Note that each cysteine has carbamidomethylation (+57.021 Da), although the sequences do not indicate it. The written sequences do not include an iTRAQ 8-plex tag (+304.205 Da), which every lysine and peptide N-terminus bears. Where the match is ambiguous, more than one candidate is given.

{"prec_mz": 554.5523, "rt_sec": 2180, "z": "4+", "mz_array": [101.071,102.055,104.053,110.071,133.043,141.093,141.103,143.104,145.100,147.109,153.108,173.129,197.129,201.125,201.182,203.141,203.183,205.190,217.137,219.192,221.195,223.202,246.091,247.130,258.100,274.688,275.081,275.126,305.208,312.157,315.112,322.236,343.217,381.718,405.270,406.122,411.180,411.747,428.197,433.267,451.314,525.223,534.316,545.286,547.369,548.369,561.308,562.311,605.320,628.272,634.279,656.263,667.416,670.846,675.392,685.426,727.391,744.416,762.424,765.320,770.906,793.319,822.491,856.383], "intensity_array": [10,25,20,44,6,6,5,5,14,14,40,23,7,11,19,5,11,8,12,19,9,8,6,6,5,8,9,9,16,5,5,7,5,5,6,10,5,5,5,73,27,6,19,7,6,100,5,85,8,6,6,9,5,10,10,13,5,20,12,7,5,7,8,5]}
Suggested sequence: QEISIMNCLHHPK (confidence 0.99)
Formula: C82[13C]14H159N27[15N]2O26S2; Monoisotopic mass: 2214.1863 Da; Matched intensity: 67%; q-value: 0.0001; From protein: Myosin light chain kinase, smooth muscle (MYLK, A0A452ET89); Location: 1479-1491; Organism: Capra hircus; Neutral mass: 2214.180 Da
Fragment annotation: Imm-Q 101.07 | Imm-E 102.06 | Imm-M 104.05 | Imm-H 110.07 | Imm-C(cam) 133.04 | int. MN 246.09 | int. HH-CO 247.13 | y_2++ 274.69 | int. NC 275.08 | int. HH 275.13 | whole tag 305.21 | y_3++ 343.22 | a_1+ 405.27 | int. MNC 406.12 | int. CLH 411.18 | y_4++ 411.75 | b_1+ 433.27 | y_1+ 451.31 | int. NCLH 525.22 | a_2+ 534.32 | b_2-NH3+ 545.29 | y_2+ 548.37 | b_2+ 562.31 | y_7++ 605.32 | y_3-H2O+ 667.42 | y_8++ 670.85 | b_3+ 675.39 | y_3+ 685.43 | y_9++ 727.39 | b_4-H2O+ 744.42 | b_4+ 762.42 | y_10++ 770.91 | y_4+ 822.49

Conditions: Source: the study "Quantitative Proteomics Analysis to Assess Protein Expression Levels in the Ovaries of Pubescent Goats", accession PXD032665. The sample was prepared from Capra hircus. Sample details: strain: Anhui white goat; material: ovary; itraq mix: prepubertal and pubertal ovaries. The enzyme used for digestion was trypsin. MS instrument: Q Exactive HF.